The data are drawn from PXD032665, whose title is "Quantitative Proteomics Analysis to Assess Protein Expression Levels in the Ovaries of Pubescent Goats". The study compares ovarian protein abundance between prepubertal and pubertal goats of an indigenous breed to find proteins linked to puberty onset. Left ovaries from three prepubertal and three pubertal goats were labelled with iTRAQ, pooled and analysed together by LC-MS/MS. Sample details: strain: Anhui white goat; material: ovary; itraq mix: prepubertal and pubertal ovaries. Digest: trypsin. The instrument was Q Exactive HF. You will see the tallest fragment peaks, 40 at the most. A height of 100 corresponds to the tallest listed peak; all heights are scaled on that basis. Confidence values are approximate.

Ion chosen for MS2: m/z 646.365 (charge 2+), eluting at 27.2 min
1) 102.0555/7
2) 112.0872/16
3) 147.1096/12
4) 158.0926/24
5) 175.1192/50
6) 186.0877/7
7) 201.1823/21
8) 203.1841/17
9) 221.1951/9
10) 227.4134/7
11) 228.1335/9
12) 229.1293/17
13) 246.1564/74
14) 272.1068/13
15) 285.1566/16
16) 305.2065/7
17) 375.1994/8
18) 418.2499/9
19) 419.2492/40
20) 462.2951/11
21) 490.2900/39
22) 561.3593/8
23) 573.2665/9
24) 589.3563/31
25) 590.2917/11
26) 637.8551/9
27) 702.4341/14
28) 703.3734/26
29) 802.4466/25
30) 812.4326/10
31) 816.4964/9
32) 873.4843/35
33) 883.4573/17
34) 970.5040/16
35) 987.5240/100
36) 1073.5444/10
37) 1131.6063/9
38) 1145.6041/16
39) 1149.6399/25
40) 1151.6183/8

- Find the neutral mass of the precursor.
  1290.715 Da, the result of (m/z minus 1.00728) times 2.

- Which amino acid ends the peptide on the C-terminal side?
  That is arginine (R).

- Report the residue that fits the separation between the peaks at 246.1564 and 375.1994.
  Spacing 129.0430 -> glutamate (E), residue mass 129.0426.

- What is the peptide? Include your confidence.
  [iTRAQ8plex]-NAVLNTEAR
Reliability: 99%
Close rivals: none close

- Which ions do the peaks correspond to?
  y(2) = 246.16; y(1) = 175.12; b(1) = 419.25; b(2) = 490.29; y(8) = 873.48; b(3) = 589.36; y(6) = 703.37; y(7) = 802.45; y(1)-NH3 = 158.09; y(2)-NH3 = 229.13; imm R-NH3 = 112.09; b(4) = 702.43; a(2) = 462.30; y(5) = 590.29; y(5)-NH3 = 573.27; b(5) = 816.50; parent-NH3^2+ = 637.86; int. LN = 228.13; y(3) = 375.20; a(3) = 561.36; imm E = 102.06

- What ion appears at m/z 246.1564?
  The m/z 246.1564 peak is y(2), meaning the last 2 residues (AR), charge 1+.

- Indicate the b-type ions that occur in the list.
  b1, b2, b3, b4 and b5.

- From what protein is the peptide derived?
  BOS complex subunit NCLN (A0A8C2NSG5), residues 15 to 23 (shared; other genes: 2).

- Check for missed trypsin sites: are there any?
  There are none.